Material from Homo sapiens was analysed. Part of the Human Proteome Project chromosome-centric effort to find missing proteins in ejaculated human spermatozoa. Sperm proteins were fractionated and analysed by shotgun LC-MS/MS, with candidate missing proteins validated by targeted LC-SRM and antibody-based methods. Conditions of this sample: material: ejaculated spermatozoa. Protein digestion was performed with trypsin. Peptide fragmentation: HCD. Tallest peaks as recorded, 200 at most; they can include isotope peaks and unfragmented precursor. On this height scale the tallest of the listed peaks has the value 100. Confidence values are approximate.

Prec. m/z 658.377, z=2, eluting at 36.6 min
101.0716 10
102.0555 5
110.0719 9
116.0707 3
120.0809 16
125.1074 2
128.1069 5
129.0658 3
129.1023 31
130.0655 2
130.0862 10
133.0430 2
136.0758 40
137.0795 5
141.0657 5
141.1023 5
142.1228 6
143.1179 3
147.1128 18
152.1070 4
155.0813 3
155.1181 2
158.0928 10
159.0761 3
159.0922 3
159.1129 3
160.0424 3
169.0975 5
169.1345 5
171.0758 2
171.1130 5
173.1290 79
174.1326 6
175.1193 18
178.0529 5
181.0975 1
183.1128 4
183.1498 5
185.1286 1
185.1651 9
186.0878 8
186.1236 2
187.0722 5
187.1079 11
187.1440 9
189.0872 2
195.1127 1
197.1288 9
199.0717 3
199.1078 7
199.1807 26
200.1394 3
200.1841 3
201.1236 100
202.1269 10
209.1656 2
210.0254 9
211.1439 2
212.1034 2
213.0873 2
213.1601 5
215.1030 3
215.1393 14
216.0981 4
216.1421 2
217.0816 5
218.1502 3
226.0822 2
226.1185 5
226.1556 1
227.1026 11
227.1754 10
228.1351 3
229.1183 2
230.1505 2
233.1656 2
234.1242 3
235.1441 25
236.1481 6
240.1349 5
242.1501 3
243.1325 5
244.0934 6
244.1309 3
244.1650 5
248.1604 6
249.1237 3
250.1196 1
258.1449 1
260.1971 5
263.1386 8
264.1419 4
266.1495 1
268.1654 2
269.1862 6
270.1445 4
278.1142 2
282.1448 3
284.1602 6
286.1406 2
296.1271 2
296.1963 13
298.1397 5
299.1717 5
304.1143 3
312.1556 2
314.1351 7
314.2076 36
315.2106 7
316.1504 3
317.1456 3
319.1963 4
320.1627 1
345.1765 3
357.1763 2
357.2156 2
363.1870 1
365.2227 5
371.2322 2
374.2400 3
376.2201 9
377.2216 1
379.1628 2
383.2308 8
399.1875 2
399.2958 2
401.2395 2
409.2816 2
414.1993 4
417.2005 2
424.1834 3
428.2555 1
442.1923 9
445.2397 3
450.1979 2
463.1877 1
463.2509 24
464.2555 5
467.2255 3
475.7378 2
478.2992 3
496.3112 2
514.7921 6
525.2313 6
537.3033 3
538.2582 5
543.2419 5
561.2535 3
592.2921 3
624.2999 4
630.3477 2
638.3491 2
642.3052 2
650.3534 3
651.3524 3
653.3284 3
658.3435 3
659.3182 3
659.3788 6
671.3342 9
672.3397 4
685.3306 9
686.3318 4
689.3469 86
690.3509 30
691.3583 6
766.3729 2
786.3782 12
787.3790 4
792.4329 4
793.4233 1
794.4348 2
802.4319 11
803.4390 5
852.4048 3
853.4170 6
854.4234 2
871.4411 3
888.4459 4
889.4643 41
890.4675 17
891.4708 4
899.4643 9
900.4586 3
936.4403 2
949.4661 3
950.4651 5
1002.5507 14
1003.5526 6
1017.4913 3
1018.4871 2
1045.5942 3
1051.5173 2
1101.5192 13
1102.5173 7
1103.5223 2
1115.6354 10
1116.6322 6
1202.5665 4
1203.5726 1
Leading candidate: TVLISLPESGATK
P(correct): 99%
Molecular formula: C58H102N14O20 | Calculated monoisotopic mass: 1314.7395 Da | Bonds covered: 11 of 12 | From protein: Dynein axonemal heavy chain 8 (DNAH8, Q96JB1) | Precursor neutral mass: 1314.739 Da | Order not fixed by the main ion series: T1-V2
Labelled peaks:
201.1236,b2
689.3469,y7
173.1290,a2
889.4643,y9
314.2076,b3
129.1023,y1-H2O
690.3509,y7 iso1
199.1807,int. LI-CO
463.2509,y5
147.1128,y1
890.4675,y9 iso1
1002.5507,y10
296.1963,b3-H2O
227.1026,int. PE
802.4319,y8
130.0862,y1-NH3
227.1754,int. LI
101.0716,int. GA-CO
1115.6354,y11
202.1269,b2 iso1
671.3342,y7-H2O
442.1923,int. PESGA
185.1651,int. VL-CO
376.2201,y4
199.1078,int. PE-CO
314.1351,int. PES
315.2106,b3 iso1
174.1326,a2 iso1
691.3583,y7 iso2
1003.5526,y10 iso1
1116.6322,y11 iso1
248.1604,y2
543.2419,int. PESGAT
464.2555,y5 iso1
803.4390,y8 iso1
102.0555,Imm-E
183.1498,int. LP-CO
217.0816,int. ES
213.1601,int. VL
891.4708,y9 iso2
216.0981,int. SGA
319.1963,y3
672.3397,y7-H2O iso1
183.1128,b2-H2O
345.1765,y7++
592.2921,y6
317.1456,int. SGAT
199.0717,int. ES-H2O
129.0658,int. GA
445.2397,y9++
200.1841,int. LI-CO iso1
211.1439,int. LP
409.2816,b4-H2O
496.3112,b5-H2O
189.0872,int. ES-CO
230.1505,y2-H2O
377.2216,y4 iso1